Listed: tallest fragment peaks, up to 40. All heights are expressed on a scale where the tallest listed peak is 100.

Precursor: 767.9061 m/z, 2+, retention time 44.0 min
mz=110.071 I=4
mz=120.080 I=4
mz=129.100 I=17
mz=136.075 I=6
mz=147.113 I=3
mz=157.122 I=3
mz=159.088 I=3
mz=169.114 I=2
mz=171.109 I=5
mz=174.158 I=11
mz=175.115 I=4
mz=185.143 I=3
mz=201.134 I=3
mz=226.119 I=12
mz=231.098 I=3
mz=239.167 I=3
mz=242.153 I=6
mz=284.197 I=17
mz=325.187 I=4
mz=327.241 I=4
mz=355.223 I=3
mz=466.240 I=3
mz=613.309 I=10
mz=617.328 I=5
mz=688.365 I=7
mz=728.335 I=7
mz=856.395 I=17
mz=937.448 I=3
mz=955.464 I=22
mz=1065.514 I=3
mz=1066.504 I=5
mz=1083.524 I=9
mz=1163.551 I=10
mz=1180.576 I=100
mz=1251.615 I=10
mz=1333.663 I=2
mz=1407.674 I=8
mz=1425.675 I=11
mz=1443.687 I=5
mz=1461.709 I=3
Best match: LGLAPQVQDFYQR, 0.99
Modifications: none
Elemental formula: C70H107N19O20
Calculated mass: 1533.7940 Da
Precursor mass error: +2.4 ppm
Matched intensity: 67%
Measured neutral mass: 1533.798 Da
Fragment assignments:
  466.240 y3
  613.309 y4
  728.335 y5
  856.395 y6
  955.464 y7
  1083.524 y8
  1180.576 y9
  1251.615 y10
  284.197 b3
  937.448 y7-H2O
  1065.514 y8-H2O
  1066.504 y8-NH3
  1163.551 y9-NH3
  226.119 internal PQ
  325.187 internal PQV
  120.080 F immonium
  136.075 Y immonium

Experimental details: Proteins were digested with trypsin.